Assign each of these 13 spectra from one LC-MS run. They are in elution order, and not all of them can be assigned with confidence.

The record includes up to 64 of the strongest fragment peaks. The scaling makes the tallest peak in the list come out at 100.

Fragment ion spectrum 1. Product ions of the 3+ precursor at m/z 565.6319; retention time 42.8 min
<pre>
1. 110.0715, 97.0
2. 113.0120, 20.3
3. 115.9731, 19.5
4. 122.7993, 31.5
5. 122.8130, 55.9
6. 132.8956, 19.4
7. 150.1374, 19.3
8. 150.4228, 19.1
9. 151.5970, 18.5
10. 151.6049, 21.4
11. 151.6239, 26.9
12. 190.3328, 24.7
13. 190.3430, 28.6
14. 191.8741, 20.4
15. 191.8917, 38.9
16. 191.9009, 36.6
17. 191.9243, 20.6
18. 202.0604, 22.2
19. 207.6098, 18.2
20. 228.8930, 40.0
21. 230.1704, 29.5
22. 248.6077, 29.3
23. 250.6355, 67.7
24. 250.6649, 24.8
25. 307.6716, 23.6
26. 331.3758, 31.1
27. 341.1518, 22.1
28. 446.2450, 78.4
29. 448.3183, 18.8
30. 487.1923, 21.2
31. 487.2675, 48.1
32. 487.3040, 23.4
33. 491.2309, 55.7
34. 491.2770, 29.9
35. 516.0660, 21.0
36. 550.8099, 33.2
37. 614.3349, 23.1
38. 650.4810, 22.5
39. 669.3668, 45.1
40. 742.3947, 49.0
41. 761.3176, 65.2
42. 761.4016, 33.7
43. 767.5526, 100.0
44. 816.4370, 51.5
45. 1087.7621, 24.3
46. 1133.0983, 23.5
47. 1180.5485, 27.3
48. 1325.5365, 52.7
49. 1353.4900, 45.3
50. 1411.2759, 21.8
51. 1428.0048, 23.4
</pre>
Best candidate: [+229.1629]-TDPAQHFTQPPAR
Probability: 0.85
Lower-ranked matches: none found
Modifications: a TMT 6/10/11-plex tag on the N-terminus; Theoretical neutral mass: 1693.8739 Da; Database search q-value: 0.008; Taxon: Lacticaseibacillus rhamnosus; Precursor neutral mass: 1693.874 Da
Marked peaks:
y6	669.3668
y7 +F	816.4370
b2 +[+229.1629]-TD	446.2450
b4 +PA	614.3349
b5 +Q	742.3947
immonium H	110.0715
cleaved tag	230.1704

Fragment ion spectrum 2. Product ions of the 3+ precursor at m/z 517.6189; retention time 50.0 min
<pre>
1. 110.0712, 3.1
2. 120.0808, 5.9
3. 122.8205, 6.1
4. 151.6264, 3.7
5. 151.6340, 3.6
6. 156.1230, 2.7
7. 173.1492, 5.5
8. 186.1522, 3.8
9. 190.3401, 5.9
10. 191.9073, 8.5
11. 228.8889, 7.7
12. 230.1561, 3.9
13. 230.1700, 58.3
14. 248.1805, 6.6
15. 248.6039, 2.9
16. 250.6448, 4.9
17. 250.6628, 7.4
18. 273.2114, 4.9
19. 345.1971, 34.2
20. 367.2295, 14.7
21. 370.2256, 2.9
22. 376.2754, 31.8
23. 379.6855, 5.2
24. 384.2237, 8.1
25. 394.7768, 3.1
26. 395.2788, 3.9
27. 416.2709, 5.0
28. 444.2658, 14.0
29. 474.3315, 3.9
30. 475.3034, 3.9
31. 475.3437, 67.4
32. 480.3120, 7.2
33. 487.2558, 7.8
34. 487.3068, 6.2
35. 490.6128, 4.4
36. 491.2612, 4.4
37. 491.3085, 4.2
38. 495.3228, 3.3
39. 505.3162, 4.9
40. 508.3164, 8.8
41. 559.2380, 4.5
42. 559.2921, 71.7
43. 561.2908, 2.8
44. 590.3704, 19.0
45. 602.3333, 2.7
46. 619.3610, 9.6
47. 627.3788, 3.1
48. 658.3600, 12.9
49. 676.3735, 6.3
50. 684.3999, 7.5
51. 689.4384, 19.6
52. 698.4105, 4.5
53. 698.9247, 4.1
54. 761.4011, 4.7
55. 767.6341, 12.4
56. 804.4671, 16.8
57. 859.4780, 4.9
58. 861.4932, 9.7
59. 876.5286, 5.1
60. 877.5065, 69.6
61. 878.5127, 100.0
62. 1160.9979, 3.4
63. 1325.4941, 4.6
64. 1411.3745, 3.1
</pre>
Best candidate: [+229.1629]-HIFGTM[+15.9949]NEK[+229.1629]
Probability: 0.90
Lower-ranked matches: none found
Modifications: a TMT 6/10/11-plex tag on the N-terminus, oxidation on M6 and a TMT 6/10/11-plex tag on K9; Theoretical neutral mass: 1549.8328 Da; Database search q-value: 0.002; Precursor neutral mass: 1549.835 Da
Marked peaks:
y1 +K[+229.1629]	376.2754
y2 +E	505.3162
y3 +N	619.3610
b1 +[+229.1629]-H	367.2295
b2 +I	480.3120
b3 +F	627.3788
b4 +G	684.3999
y2-H2O	487.3068
y3-NH3	602.3333
b5-H2O^2	384.2237
immonium H	110.0712
immonium F	120.0808
cleaved tag	230.1700

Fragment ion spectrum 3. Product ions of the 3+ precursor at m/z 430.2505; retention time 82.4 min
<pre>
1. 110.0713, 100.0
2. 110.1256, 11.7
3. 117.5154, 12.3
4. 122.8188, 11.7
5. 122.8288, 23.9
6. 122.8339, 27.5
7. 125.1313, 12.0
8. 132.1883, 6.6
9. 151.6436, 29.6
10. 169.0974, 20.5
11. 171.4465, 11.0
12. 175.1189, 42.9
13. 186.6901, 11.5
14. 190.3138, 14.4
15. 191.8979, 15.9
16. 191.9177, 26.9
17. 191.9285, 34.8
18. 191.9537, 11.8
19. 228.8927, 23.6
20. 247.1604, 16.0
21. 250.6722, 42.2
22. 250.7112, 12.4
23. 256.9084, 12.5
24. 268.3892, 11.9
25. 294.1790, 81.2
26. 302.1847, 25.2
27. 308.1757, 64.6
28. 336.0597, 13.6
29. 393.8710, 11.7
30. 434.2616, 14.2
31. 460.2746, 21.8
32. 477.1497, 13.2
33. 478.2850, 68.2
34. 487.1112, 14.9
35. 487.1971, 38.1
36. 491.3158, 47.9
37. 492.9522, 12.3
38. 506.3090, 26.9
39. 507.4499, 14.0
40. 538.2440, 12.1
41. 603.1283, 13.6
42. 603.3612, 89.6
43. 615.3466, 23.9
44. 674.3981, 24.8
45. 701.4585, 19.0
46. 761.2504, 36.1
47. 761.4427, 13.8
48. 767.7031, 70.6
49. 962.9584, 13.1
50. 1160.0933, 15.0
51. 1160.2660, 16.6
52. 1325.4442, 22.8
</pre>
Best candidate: [+229.1629]-FTHAPALFR
Probability: 0.80
Lower-ranked matches: none found
Precursor neutral mass: 1287.730 Da
Marked peaks:
y1 +R	175.1189
y4 +ALF	506.3090
y5 +P	603.3612
y5^2	302.1847
y6 +A	674.3981
b2 +[+229.1629]-FT	478.2850
b3 +H	615.3466
b3^2	308.1757
b2-H2O	460.2746
immonium H	110.0713

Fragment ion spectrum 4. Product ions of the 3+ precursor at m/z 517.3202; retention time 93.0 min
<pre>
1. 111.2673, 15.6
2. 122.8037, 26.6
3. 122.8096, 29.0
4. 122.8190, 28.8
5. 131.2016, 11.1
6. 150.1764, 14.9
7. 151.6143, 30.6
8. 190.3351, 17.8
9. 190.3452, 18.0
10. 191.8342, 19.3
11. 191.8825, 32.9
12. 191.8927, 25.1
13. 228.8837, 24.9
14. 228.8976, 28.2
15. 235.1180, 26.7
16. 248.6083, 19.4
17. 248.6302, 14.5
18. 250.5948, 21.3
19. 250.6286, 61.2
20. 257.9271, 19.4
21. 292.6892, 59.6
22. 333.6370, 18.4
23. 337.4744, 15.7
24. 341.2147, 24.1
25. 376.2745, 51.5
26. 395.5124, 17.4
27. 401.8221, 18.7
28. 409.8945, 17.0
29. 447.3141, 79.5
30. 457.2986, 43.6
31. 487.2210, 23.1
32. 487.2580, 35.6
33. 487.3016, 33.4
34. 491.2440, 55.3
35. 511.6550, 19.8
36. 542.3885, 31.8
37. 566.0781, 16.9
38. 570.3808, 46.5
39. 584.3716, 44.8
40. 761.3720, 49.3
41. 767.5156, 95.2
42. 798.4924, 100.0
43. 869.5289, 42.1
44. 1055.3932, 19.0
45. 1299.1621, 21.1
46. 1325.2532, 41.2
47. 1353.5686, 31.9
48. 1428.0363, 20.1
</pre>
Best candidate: [+229.1629]-LNILDAPHAK[+229.1629]
Probability: 0.95
Lower-ranked matches: none found
Modifications: a TMT 6/10/11-plex tag on the N-terminus and a TMT 6/10/11-plex tag on K10; Theoretical neutral mass: 1548.9394 Da; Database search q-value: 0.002; Taxon: Lacticaseibacillus rhamnosus; Precursor neutral mass: 1548.939 Da
Marked peaks:
y1 +K[+229.1629]	376.2745
y2 +A	447.3141
y3 +H	584.3716
y3^2	292.6892
y4^2 +P	341.2147
b2 +[+229.1629]-LN	457.2986
b3 +I	570.3808
b5 +LD	798.4924
b6 +A	869.5289
a3	542.3885

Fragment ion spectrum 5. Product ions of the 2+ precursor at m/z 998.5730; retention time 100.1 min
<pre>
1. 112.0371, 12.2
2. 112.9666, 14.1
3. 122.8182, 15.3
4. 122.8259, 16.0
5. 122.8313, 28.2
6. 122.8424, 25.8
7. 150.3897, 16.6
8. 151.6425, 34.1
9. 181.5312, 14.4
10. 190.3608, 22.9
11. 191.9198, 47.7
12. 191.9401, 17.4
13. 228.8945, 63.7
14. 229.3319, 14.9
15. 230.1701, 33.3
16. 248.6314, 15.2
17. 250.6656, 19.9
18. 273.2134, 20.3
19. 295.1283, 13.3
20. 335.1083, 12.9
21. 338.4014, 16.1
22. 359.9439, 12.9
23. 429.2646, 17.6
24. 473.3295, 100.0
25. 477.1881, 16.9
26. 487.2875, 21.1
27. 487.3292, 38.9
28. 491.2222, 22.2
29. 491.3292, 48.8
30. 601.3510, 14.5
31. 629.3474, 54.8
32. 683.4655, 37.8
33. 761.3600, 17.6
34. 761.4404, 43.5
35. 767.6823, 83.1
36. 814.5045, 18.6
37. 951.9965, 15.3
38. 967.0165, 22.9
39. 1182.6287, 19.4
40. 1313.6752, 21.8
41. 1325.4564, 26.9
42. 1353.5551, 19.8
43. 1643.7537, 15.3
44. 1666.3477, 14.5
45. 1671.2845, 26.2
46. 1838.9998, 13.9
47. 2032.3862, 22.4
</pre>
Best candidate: [+229.1629]-AQAEPVNTAAMPLPK[+229.1629]
Probability: 0.80
Lower-ranked matches: none found
Precursor neutral mass: 1995.131 Da
Marked peaks:
y2 +PK[+229.1629]	473.3295
y4 +PL	683.4655
y5 +M	814.5045
b2 +[+229.1629]-AQ	429.2646
b4 +AE	629.3474
b10	1182.6287
b11 +M	1313.6752
a1	273.2134
a4	601.3510
cleaved tag	230.1701

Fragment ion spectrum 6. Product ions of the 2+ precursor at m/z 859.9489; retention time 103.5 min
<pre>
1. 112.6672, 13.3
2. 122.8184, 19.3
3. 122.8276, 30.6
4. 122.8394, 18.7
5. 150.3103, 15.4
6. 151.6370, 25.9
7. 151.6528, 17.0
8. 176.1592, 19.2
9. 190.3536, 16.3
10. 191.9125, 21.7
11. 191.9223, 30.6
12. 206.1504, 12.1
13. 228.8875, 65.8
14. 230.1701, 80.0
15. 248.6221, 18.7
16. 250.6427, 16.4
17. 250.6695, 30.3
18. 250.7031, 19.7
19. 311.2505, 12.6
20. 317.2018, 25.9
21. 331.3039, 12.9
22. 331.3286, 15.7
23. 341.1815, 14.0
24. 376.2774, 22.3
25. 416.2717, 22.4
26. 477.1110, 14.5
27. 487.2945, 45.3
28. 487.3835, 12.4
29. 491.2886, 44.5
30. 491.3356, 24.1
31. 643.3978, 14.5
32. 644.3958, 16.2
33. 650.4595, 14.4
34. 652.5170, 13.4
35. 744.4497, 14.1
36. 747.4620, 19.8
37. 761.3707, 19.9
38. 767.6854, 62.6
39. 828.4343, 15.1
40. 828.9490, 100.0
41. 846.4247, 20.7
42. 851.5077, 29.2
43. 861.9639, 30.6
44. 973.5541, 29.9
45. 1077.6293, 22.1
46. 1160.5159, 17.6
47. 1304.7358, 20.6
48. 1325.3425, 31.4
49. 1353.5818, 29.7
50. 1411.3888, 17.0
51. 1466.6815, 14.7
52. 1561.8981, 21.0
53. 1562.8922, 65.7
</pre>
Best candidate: unknown
Precursor neutral mass: 1717.883 Da

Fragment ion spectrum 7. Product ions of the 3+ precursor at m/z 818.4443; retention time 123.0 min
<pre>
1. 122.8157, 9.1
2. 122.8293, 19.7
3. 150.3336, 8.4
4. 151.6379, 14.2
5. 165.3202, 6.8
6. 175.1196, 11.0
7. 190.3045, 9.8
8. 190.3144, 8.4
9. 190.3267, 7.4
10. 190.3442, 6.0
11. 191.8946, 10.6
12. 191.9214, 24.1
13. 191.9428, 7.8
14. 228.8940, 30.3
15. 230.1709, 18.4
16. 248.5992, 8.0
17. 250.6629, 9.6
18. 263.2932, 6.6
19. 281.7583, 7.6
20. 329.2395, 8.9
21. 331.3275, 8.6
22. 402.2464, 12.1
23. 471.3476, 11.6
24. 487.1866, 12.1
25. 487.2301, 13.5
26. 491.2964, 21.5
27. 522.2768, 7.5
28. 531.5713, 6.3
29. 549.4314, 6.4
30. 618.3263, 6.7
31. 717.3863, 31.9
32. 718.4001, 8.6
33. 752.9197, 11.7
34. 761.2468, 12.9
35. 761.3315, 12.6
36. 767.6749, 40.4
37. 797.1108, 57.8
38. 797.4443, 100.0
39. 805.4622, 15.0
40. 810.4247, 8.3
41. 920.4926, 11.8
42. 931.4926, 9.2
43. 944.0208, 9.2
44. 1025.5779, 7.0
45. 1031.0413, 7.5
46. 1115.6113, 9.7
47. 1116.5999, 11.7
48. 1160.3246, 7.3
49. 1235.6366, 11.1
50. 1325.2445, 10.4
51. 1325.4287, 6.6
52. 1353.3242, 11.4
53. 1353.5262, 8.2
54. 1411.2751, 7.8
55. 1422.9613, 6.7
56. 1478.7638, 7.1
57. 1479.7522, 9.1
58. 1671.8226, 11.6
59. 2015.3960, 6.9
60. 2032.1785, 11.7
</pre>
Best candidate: [+229.1629]-VGIM[+15.9949]STDK[+229.1629]EIWTDIQSR
Probability: 0.70
Lower-ranked matches: none found
Precursor neutral mass: 2452.311 Da
Marked peaks:
y1 +R	175.1196
y5	618.3263
y10^2	752.9197
y11^2 +D	810.4247
b1 +[+229.1629]-V	329.2395
b9^2	718.4001
a3	471.3476
precursor-CH4SO^3	797.1108
cleaved tag	230.1709
precursor-CH4SO^3 M+1	797.4443

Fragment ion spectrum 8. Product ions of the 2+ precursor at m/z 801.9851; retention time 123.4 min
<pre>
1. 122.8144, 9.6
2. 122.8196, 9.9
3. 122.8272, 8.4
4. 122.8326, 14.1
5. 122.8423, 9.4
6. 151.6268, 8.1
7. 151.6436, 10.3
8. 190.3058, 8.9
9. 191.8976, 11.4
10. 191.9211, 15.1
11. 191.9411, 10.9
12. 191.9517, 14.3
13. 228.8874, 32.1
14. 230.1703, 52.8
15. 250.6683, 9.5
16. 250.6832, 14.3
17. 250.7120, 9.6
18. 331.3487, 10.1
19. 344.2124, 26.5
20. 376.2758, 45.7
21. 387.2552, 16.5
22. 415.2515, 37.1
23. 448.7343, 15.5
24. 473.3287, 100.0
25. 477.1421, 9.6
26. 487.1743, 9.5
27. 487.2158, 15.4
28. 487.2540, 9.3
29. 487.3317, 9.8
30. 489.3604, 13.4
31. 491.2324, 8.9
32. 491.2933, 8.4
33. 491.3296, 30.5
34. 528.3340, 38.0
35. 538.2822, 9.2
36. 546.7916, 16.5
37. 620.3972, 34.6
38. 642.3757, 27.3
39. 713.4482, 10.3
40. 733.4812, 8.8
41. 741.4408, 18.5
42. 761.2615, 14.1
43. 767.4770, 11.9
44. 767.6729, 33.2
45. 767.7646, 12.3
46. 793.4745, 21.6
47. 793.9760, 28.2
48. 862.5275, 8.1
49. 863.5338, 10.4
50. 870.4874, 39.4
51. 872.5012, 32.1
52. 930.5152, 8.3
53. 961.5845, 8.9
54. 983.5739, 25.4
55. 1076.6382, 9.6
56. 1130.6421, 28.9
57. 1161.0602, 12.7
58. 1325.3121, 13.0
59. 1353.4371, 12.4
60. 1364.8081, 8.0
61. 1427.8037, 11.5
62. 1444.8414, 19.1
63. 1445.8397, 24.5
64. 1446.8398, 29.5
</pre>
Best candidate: unassigned
Precursor neutral mass: 1601.956 Da
Seems to contain ions of: [+229.1629]-NALNVQIFPK[+229.1629], 2+, precursor 801.49. Ions: y1 376.2758, b2 415.2515, y2 473.3287, b3 528.3340, y3 620.3972, b4 642.3757, y4 733.4812, b5 741.4408

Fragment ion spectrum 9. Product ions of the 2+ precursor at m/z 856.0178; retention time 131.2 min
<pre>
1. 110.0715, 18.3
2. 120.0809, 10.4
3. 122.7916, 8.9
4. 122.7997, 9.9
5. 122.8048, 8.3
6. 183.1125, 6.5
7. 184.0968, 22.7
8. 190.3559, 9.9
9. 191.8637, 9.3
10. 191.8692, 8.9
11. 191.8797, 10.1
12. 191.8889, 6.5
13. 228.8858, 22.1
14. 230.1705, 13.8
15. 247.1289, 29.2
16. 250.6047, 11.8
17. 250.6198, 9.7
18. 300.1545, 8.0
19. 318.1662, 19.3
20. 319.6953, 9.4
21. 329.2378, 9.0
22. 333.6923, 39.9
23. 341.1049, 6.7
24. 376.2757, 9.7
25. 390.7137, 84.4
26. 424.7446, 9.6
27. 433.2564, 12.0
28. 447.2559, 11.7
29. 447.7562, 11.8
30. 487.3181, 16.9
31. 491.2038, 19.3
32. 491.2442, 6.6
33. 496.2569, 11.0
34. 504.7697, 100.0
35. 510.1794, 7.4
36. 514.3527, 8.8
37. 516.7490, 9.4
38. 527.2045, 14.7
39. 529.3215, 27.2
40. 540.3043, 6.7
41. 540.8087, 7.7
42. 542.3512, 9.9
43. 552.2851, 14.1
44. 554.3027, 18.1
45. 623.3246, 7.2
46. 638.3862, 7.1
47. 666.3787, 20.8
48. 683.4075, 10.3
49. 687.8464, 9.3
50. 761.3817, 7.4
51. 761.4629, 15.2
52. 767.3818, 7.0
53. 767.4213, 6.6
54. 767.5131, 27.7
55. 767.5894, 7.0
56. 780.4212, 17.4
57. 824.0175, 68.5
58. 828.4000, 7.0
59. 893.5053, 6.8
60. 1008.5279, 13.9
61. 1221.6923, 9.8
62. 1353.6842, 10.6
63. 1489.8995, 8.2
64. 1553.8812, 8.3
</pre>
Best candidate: no peptide assigned
Precursor neutral mass: 1710.021 Da

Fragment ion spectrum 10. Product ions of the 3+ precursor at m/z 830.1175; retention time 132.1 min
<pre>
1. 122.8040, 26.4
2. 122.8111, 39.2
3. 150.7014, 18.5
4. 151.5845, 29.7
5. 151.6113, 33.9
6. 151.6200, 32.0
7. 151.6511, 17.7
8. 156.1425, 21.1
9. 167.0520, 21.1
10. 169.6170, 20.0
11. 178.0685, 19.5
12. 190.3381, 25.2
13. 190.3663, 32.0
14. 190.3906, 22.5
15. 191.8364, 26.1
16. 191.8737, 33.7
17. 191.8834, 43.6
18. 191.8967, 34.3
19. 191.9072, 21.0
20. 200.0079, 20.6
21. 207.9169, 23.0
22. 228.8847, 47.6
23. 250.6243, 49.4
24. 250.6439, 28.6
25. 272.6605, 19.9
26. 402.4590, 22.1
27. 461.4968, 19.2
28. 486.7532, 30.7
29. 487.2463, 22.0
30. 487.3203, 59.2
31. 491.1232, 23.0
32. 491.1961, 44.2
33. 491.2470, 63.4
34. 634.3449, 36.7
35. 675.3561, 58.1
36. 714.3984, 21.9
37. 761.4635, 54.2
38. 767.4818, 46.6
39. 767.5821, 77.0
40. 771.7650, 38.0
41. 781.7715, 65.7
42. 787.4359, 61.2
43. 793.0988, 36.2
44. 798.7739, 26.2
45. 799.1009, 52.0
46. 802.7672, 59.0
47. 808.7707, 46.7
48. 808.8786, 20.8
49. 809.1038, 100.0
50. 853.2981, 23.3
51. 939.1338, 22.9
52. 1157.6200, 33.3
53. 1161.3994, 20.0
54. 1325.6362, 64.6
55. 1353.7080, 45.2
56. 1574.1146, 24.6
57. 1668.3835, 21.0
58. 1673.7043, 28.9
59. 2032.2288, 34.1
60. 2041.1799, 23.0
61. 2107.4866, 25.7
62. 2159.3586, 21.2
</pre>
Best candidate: unidentified
Precursor neutral mass: 2487.331 Da

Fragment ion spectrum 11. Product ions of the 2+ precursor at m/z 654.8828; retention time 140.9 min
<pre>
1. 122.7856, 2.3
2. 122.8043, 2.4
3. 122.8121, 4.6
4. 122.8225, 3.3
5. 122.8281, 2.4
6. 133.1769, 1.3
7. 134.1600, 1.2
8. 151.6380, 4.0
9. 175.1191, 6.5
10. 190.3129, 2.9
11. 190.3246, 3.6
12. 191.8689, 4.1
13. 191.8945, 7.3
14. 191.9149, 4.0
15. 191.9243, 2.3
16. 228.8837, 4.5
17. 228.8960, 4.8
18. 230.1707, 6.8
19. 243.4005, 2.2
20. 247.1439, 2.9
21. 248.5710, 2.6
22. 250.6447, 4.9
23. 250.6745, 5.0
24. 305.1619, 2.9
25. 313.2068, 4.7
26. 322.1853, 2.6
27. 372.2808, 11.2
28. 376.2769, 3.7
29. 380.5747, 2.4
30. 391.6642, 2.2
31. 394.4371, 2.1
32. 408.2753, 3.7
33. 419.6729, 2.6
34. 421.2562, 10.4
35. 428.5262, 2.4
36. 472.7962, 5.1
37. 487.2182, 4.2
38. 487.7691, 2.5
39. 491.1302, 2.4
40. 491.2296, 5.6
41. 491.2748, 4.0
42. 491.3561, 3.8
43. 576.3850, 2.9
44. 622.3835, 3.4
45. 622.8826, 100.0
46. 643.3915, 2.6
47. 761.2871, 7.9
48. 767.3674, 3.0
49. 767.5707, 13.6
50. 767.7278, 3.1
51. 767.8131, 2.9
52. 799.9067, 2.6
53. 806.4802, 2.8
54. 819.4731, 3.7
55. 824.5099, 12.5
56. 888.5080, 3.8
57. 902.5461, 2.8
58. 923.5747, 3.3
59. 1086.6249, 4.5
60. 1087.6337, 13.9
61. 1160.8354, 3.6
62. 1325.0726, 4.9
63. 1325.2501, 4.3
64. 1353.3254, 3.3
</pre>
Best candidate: [+229.1629]-M[+15.9949]IGLLDVFR
Probability: 0.60
Lower-ranked matches: none found
Precursor neutral mass: 1307.751 Da
Marked peaks:
y1 +R	175.1191
y2 +F	322.1853
y3 +V	421.2562
y7	819.4731
b6	888.5080
y2-NH3	305.1619
b6-CH4SO	824.5099
b7-CH4SO	923.5747
precursor-CH4SO^2	622.8826
cleaved tag	230.1707

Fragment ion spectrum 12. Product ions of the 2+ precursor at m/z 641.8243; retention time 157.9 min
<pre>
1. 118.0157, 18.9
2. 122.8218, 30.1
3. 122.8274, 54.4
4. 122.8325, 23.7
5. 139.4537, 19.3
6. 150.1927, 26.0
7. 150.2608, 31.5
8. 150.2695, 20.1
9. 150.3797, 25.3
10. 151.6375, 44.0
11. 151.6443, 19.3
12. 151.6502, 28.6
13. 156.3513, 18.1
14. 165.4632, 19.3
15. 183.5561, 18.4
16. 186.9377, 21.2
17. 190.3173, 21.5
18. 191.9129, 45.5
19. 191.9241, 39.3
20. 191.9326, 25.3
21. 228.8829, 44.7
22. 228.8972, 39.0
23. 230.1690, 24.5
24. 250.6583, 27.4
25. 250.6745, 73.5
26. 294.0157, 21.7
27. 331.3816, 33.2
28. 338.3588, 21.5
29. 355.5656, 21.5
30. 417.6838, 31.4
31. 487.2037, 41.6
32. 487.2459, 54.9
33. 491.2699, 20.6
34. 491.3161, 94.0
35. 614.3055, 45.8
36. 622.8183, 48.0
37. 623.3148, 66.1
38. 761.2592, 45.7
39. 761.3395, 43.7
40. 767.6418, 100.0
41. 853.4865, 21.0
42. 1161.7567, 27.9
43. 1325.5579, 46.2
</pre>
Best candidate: no reliable match
Precursor neutral mass: 1281.634 Da

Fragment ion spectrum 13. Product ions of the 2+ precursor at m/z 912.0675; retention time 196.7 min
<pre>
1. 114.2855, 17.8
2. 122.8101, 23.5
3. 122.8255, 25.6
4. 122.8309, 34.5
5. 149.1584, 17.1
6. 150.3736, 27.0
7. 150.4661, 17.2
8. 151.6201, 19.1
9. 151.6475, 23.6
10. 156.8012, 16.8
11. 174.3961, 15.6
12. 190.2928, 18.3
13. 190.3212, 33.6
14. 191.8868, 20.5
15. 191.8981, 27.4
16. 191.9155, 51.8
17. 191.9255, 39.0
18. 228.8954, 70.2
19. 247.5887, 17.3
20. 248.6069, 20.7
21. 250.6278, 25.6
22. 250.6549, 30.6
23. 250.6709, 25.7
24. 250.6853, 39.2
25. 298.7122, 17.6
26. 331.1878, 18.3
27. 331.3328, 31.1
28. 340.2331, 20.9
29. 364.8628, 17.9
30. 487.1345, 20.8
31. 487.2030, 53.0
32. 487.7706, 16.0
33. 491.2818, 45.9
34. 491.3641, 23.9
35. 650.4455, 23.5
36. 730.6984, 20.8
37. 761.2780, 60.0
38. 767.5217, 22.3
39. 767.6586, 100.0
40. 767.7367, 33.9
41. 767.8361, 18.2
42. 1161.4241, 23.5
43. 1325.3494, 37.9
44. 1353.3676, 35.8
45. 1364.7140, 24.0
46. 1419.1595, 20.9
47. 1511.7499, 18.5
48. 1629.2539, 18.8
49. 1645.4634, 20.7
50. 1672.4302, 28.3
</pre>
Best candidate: no reliable match
Precursor neutral mass: 1822.120 Da

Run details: Organism of origin: Lacticaseibacillus rhamnosus. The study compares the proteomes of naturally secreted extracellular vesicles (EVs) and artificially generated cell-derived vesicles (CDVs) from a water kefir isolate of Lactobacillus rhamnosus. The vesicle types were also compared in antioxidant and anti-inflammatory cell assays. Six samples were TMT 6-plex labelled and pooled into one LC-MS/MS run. Recorded for this sample: strain: BS-Pro-8 (KCTC 15876BP); material: bacterial vesicles (extracellular vesicles and cell-derived vesicles, pooled); method: TMT 6-plex, nano-LC C18, Orbitrap Exploris 480; tmt channels: extracellular vesicles and cell-derived vesicles. Peptides were produced with trypsin as the protease. Fragmentation type: HCD.